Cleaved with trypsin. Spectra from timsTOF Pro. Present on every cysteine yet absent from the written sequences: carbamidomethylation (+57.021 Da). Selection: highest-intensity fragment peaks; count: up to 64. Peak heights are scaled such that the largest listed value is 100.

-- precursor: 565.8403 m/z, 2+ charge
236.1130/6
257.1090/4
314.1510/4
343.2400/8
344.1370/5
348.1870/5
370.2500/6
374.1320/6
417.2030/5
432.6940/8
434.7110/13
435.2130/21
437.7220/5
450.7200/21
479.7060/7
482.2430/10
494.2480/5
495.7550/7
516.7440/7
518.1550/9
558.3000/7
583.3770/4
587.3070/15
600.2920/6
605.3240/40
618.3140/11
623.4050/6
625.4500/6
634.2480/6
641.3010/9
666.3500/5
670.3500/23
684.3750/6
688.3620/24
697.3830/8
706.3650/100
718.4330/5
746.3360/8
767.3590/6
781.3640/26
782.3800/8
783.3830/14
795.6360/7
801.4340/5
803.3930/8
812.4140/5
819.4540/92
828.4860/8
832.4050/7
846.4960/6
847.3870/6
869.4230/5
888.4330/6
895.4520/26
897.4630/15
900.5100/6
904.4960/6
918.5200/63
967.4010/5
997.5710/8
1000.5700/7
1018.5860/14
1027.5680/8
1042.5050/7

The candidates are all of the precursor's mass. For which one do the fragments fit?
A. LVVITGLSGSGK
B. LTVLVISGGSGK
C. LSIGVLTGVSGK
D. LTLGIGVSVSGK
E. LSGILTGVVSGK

Answer: A
The counts of b and y ions that match are 7 for A, 2 for B, 1 for C, 0 for D and 0 for E.

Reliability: 0.99
Assigned peaks: {"y4": 348.1870, "y5": 435.2130, "y7": 605.3240, "y8": 706.3650, "y9": 819.4540, "y10": 918.5200, "b6": 583.3770, "y5-H2O": 417.2030, "y7-H2O": 587.3070, "y8-H2O": 688.3620, "y9-H2O": 801.4340, "y10-H2O": 900.5100, "y11-NH3": 1000.5700}